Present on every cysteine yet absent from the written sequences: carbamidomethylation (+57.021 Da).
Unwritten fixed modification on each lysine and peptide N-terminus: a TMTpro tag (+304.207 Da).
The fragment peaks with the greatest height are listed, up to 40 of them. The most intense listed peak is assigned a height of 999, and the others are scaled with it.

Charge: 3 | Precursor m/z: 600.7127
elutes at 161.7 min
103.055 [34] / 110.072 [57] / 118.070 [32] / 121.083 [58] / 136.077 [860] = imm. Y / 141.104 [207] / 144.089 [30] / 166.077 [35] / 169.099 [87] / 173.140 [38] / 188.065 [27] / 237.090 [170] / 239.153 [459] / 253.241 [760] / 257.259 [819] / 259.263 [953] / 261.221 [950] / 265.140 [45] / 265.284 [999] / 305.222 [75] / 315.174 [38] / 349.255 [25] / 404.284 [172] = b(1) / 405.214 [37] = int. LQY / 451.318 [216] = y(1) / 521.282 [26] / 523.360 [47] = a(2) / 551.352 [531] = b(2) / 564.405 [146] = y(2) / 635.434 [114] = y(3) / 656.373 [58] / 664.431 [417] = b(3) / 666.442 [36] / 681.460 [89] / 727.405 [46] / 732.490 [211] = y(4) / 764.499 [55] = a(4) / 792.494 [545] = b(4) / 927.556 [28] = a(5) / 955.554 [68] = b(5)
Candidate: VFLQYLPAIK - high, 99%
Calculated monoisotopic mass: 1799.1206 Da; Matched intensity: 36%; Backbone bonds with an ion: 9 of 9; Precursor neutral mass: 1799.116 Da

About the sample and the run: The sample analysed here came from Cricetulus griseus. Experimental condition: run type: fraction series; strain: CHO-K1 GS; material: cells; extract: tryptic peptides, high pH reversed-phase fraction; fraction: fraction 4. The digesting enzyme was trypsin. These spectra were measured on timsTOF Pro.